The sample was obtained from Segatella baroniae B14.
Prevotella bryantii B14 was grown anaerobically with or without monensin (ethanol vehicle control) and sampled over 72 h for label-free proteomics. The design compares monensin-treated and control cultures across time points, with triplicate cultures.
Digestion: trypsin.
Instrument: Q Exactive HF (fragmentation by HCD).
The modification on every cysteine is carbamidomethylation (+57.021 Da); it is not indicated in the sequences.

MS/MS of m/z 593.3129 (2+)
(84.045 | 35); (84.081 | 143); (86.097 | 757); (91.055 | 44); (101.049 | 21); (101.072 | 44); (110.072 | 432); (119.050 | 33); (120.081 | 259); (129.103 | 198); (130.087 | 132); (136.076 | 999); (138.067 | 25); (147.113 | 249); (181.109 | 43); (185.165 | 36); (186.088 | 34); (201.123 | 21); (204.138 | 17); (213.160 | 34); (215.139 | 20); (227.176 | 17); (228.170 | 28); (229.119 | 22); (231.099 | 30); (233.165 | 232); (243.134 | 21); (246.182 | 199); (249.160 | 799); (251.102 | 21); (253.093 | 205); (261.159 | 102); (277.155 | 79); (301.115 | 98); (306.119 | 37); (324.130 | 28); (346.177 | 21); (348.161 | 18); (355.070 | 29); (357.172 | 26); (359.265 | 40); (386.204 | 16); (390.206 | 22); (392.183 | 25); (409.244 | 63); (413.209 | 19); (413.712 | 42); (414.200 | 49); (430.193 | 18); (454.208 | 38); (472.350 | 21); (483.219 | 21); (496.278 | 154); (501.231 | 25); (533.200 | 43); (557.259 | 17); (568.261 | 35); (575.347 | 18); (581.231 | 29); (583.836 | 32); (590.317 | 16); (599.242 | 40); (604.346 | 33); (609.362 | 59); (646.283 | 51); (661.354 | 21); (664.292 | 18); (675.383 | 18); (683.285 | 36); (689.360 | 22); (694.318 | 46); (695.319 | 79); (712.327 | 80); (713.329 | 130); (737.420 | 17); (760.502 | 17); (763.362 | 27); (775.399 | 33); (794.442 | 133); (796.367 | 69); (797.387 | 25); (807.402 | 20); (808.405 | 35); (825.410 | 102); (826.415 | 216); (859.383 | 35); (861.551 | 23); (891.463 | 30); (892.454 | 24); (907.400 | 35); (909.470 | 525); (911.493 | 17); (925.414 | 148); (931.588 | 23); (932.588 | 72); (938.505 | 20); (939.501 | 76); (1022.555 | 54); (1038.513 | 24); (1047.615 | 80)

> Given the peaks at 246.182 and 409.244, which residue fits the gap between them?
The separation is 163.062, consistent with tyrosine (Y) at residue mass 163.063.

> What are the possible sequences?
{"YIDGQISYVK": 0.99}

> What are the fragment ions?
imm. Q-NH3	84.045
imm. K-NH3	84.081
imm. L/I	86.097
imm. Q	101.072
y1-H2O	129.103
y1-NH3	130.087
imm. Y	136.076
y1	147.113
int. GQ	186.088
int. IS	201.123
y2-H2O	228.170
int. ID	229.119
y2	246.182
a2	249.160
int. SY	251.102
b2	277.155
int. DGQ	301.115
int. GQIS	386.204
b3	392.183
y3	409.244
int. IDGQ	414.200
y4	496.278
y5	609.362
y6	737.420
y7	794.442
y8-H2O	891.463
y8	909.470
y9	1022.555
Likely co-fragmented peptide: HDATSSILIVK, charge 2, m/z 592.34; its peaks: b2 253.093, b3 324.130, y3 359.265, y4 472.350, b6 599.242, b7 712.327, b8 825.410, y9 931.588